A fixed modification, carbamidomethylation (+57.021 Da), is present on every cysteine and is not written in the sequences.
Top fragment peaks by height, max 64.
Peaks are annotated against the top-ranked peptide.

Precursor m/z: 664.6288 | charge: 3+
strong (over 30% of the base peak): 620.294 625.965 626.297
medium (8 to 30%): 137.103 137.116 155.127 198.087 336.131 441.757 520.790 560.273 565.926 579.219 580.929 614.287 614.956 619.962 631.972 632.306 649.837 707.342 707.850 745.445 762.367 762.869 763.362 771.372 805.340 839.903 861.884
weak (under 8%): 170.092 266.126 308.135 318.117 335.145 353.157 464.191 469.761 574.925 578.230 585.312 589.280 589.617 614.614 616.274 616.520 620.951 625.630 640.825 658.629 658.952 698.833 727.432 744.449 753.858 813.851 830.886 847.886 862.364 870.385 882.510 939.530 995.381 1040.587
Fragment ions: y1 = 155.127 | y12 2+ = 698.833 | b3 = 353.157 | y1-H2O = 137.116 | y7-H3PO4 = 745.445 | y8-H3PO4 = 882.510 | y8-H3PO4 2+ = 441.757 | y9-H3PO4 = 939.530 | y10-H3PO4 = 1040.587 | y10-H3PO4 2+ = 520.790 | y11-H3PO4 2+ = 585.312 | y12-H3PO4 2+ = 649.837 | y13-H3PO4 2+ = 707.342 | y14-H3PO4 2+ = 771.372 | y15-H3PO4 2+ = 839.903 | b2-H2O = 198.087 | b3-H2O = 335.145 | b3-NH3 = 336.131 | b4-NH3 = 464.191 | b5-H2O = 578.230 | b5-NH3 = 579.219 | b9-NH3 = 995.381 | b15-H3PO4 2+ = 813.851 | b16-H3PO4 2+ = 870.385 | precursor-H3PO4 3+ = 631.972 | precursor-H2O 3+ = 658.629 | precursor-NH3 3+ = 658.952 | precursor-H3PO4 3+ iso1 = 632.306 | y13-H3PO4 2+ iso1 = 707.850
First choice: QSHQDEETGHGQR[+10.0083]GS[+79.9663]IK[+8.0142]
ID confidence: 99%
Formula: C63[13C]12H121N22[15N]6O33P | Theoretical neutral mass: 1990.8613 Da | Share of listed intensity explained: 39% | Bond coverage: 3 of 16 | From protein: Sarcoplasmic reticulum histidine-rich calcium-binding protein (HRC, P23327) | Residues: 443-459 | Taxon: Homo sapiens

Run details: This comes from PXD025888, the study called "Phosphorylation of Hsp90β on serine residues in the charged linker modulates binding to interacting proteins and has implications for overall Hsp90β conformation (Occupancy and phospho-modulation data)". The sample under study is from Homo sapiens. Run on Orbitrap Fusion.